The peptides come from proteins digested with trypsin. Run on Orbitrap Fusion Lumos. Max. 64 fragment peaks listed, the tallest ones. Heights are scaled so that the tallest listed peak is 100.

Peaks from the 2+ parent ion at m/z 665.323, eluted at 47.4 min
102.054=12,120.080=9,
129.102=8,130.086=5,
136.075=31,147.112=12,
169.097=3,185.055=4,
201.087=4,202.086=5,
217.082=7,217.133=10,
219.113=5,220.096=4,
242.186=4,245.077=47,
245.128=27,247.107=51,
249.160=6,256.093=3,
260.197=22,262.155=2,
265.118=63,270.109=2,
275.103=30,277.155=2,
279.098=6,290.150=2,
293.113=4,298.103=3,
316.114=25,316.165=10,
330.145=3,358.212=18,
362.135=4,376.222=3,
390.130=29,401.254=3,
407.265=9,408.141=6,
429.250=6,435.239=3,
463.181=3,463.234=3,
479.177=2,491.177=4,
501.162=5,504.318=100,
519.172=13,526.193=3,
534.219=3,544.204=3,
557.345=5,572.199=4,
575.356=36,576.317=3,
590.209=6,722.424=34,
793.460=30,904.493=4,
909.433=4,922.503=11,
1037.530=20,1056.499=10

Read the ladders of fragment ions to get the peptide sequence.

Precursor m/z 665.323 at 2+ works out to 1328.631 Da neutral mass.

Beginning at water plus a proton (19.018), read the y ions from the C-terminus:
y1 147.112: +128.094 = K
y2 260.197: +113.085 = L/I
y3 407.265: +147.068 = F
y4 504.318: +97.053 = P
y5 575.356: +71.038 = A
y6 722.424: +147.068 = F
y7 793.460: +71.036 = A
y8 922.503: +129.043 = E
y9 1037.530: +115.027 = D
What is left from the last y ion to MH+: 292.11 = possibly E + Y

Stepping through the b ions from the N-terminus, beginning from a proton (1.007):
b2 293.113: +292.106 = possibly E + Y
b3 408.141: +115.028 = D

These singly charged ions give only part of the sequence: [292.106]DEAFAPFLK. Leu and Ile weigh the same, so both are written L.

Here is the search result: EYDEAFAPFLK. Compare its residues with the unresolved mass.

EY weighs 292.106, for the gap of 292.106.
Its calculated mass is 1328.629 Da, and the precursor gives 1328.631.

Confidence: 0.99
Peaks accounted for: 147.112 [y1], 260.197 [y2], 407.265 [y3], 504.318 [y4], 575.356 [y5], 722.424 [y6], 793.460 [y7], 922.503 [y8], 1037.530 [y9], 293.113 [b2], 408.141 [b3], 129.102 [y1-H2O], 130.086 [y1-NH3], 242.186 [y2-H2O], 904.493 [y8-H2O], 275.103 [b2-H2O], 390.130 [b3-H2O], 519.172 [b4-H2O], 590.209 [b5-H2O], 102.054 [a1], 265.118 [a2], 169.097 [internal AP], 201.087 [internal EA], 217.082 [internal DE-CO], 217.133 [internal PF-CO], 219.113 [internal AF], 245.077 [internal DE], 245.128 [internal PF], 279.098 [internal YD], 290.150 [internal AFA], 298.103 [internal DEA-H2O], 316.114 [internal DEA], 316.165 [internal FAP], 358.212 [internal PFL], 429.250 [internal APFL], 463.181 [internal DEAF], 463.234 [internal FAPF], 479.177 [internal YDEA], 120.080 [imm(F)], 136.075 [imm(Y)]